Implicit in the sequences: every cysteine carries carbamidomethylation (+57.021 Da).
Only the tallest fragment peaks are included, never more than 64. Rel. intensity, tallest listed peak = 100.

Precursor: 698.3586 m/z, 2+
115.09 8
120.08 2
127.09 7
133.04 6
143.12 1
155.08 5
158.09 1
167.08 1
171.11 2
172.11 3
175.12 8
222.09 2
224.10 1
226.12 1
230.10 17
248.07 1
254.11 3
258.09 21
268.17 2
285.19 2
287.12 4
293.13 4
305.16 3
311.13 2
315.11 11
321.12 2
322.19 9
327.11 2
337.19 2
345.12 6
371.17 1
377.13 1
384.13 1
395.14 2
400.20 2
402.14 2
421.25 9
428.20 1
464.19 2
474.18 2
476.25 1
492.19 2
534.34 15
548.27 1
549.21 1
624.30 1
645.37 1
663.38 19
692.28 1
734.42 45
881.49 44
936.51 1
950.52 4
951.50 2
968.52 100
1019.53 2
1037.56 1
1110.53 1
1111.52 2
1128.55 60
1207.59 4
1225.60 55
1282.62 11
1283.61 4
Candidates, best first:
1. LGPCSFAELVFR - secure
Elemental formula: C64H98N16O17S; Monoisotopic mass: 1394.7017 Da; Precursor mass error: +0.7 ppm; Matched intensity: 90%; Backbone bonds with an ion: 11 of 11; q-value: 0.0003; Order not fixed by the main ion series: none
Assignments: 968.52 y8, 1128.55 y9, 1225.60 y10, 734.42 y6, 881.49 y7, 258.09 PC internal, 663.38 y5, 230.10 PC-CO internal, 534.34 y4, 1282.62 y11, 315.11 GPC internal, 421.25 y3, 322.19 y2, 175.12 y1, 127.09 GP-CO internal, 345.12 PCS internal, 133.04 immonium C(cam), 155.08 GP internal, 1207.59 y10-H2O, 950.52 y8-H2O, 305.16 y2-NH3, 1111.52 y9-NH3, 400.20 a4, 120.08 immonium F, 171.11 b2, 327.11 PCS-H2O internal, 402.14 GPCS internal, 268.17 b3, 492.19 PCSF internal, 395.14 CSF internal, 143.12 a2, 1110.53 y9-H2O, 248.07 CS internal, 428.20 b4, 377.13 CSF-H2O internal, 645.37 y5-H2O, 476.25 y8-NH3++, 158.09 y1-NH3

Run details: Protease: trypsin. Instrument | Orbitrap Fusion Lumos.